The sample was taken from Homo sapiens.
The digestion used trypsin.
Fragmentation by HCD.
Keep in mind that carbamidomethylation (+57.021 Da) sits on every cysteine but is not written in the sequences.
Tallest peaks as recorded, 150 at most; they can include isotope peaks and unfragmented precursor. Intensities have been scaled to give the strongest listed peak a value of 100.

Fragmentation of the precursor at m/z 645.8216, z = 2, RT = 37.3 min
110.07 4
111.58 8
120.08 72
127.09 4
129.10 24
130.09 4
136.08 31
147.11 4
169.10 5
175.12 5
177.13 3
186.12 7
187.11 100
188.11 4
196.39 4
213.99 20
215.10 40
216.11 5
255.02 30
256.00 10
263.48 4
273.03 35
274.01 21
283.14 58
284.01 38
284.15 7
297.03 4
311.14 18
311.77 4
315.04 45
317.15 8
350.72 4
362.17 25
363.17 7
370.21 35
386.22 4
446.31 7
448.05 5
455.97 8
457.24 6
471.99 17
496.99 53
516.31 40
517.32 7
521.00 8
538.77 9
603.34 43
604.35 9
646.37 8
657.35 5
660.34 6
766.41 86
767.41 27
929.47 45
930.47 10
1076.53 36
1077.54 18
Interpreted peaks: 147.11 = y1, 516.31 = y5, 603.34 = y6, 766.41 = y7, 929.47 = y8, 1076.53 = y9, 538.77 = y9^2+, 215.10 = b2, 362.17 = b3, 129.10 = y1-H2O, 130.09 = y1-NH3, 187.11 = a2, 186.12 = int(GK), 283.14 = int(FY-CO), 311.14 = int(FY), 370.21 = int(PSGK), 120.08 = immonium F, 136.08 = immonium Y, 188.11 = a2 isotope, 216.11 = b2 isotope, 284.15 = int(FY-CO) isotope, 363.17 = b3 isotope, 517.32 = y5 isotope, 604.35 = y6 isotope, 767.41 = y7 isotope, 930.47 = y8 isotope, 1077.54 = y9 isotope
Possible sequences:
1. DVFYYSPSGKK | high
Modified residues: none; Calculated mass: 1289.6292 Da; Precursor error: -0.4 ppm; Matched intensity: 67%; Cleavages seen: 6 of 10; Protein match: Methyl-CpG-binding domain protein 3 (MBD3, O95983); Taxon: Homo sapiens